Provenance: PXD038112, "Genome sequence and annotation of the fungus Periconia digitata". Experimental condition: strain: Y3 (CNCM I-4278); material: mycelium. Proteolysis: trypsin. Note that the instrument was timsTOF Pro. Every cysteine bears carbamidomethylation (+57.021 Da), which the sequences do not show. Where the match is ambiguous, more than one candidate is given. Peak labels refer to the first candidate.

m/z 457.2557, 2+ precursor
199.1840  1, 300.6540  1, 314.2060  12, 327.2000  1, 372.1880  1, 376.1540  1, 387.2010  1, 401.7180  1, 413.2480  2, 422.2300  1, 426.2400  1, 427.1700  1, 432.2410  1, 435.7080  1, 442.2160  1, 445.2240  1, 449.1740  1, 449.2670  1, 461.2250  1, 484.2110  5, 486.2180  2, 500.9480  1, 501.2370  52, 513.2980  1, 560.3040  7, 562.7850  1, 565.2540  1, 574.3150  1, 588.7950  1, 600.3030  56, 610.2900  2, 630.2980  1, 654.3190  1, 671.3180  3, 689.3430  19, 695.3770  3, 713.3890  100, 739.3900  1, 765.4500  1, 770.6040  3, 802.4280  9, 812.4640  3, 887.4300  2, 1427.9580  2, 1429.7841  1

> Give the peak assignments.
y3 at 387.2010; y5 at 501.2370; y6 at 600.3030; y6 2+ at 300.6540; y7 at 713.3890; y8 at 812.4640; b3 at 314.2060; b8 at 739.3900; y5-NH3 at 484.2110; y7-H2O at 695.3770; internal-LVGG at 327.2000

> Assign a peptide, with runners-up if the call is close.
TVLVGGPDR
P(correct): 0.99
Could also be: nothing close

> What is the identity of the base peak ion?
m/z 713.3890 is assigned as y7, that is, the last 7 residues (LVGGPDR), charge 1+.

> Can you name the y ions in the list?
y3, y5, y6, y7 and y8.